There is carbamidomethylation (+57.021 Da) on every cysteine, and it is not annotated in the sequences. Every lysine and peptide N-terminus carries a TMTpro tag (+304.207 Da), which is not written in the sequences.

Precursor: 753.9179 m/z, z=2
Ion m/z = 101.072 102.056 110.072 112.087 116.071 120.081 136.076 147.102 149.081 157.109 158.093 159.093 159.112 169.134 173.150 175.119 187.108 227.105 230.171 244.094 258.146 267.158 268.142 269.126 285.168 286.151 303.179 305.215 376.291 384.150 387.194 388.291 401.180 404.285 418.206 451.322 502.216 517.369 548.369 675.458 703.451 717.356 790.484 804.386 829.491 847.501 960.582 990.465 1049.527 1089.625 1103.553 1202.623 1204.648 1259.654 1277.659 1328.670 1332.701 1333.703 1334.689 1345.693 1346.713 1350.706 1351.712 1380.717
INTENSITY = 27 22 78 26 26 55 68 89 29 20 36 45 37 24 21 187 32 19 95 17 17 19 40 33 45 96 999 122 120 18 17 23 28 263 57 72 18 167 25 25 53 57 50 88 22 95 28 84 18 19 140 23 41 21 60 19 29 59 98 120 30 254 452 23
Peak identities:
y1: 175.119
y2: 303.179
y3: 418.206
y6: 717.356
y7: 804.386
y8: 990.465
y9: 1103.553
b1: 404.285
b2: 517.369
b3: 703.451
b4: 790.484
b5: 847.501
b6: 960.582
b7: 1089.625
b8: 1204.648
b9: 1332.701
y1-H2O: 157.109
y1-NH3: 158.093
y2-H2O: 285.168
y2-NH3: 286.151
y3-NH3: 401.180
b5-H2O: 829.491
a1: 376.291
a3: 675.458
internal-DQ: 244.094
internal-SGL: 258.146
immonium Q: 101.072
immonium E: 102.056
immonium R-NH3: 112.087
immonium W: 159.093
whole tag: 305.215
Suggested sequence: VLWSGLEDQR
Assignment confidence: firm, 99%
Precursor mass error: +3.3 ppm
Matched intensity: 60%
Bond coverage: 9 of 9
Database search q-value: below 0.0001
From protein: Integrin alpha-3 (Itga3, Q62470)
Residues: 147-156
Species: Mus musculus
Order not fixed by the main ion series: none

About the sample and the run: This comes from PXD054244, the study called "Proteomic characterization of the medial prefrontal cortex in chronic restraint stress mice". The specimen is from Mus musculus. Sample details: material: medial prefrontal cortex. Digestion protease: trypsin. Spectrometer: Orbitrap Fusion Lumos.